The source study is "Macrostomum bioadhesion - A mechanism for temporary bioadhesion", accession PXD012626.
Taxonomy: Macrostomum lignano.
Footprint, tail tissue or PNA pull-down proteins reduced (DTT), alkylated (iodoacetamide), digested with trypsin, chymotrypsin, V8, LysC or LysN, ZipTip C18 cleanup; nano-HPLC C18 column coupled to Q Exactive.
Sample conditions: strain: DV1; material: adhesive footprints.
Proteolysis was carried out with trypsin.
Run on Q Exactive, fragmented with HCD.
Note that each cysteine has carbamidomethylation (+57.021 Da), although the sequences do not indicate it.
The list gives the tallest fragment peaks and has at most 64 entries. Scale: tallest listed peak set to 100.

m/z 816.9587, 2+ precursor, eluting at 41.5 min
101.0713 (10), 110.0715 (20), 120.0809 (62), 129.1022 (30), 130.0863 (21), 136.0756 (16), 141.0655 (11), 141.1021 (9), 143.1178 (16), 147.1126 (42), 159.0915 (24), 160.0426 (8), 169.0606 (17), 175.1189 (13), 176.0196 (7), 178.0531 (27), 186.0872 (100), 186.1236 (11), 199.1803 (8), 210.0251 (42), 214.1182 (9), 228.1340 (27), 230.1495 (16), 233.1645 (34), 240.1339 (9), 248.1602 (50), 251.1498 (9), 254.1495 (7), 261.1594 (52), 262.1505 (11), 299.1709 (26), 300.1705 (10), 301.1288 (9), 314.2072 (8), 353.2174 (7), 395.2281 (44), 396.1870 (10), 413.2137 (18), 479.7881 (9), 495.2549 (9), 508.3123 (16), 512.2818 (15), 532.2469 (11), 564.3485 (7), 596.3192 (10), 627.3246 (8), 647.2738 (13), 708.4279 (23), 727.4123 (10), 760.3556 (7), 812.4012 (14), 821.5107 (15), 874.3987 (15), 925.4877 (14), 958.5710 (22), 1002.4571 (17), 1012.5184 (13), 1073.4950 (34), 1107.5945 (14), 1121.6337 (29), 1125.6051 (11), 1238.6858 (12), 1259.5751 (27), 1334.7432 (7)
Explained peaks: 147.1126: y1, 248.1602: y2, 395.2281: y3, 508.3123: y4, 708.4279: y6, 821.5107: y7, 958.5710: y8, 479.7881: y8++, 1121.6337: y9, 1334.7432: y11, 186.0872: b2, 299.1709: b3, 413.2137: b4, 512.2818: b5, 812.4012: b7, 925.4877: b8, 1012.5184: b9, 1125.6051: b10, 1238.6858: b11, 129.1022: y1-H2O, 130.0863: y1-NH3, 230.1495: y2-H2O, 169.0606: b2-NH3, 396.1870: b4-NH3, 495.2549: b5-NH3, 1107.5945: b10-H2O, 186.1236: internal NV-CO, 214.1182: internal NV, 228.1340: internal NL, 233.1645: internal IF-CO, 251.1498: internal HI, 261.1594: internal IF, 301.1288: internal YH, 314.2072: internal ISI, 110.0715: Imm-H, 120.0809: Imm-F, 136.0756: Imm-Y
Suggested sequence: ANLNVYHISIIFTK
Match confidence: almost certain, 99%
Other candidates: none
Modified residues: none; Chemical formula: C77H121N19O20; Theoretical neutral mass: 1631.9035 Da; Matched intensity: 70%; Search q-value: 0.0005; Order taken from the database: A1-N2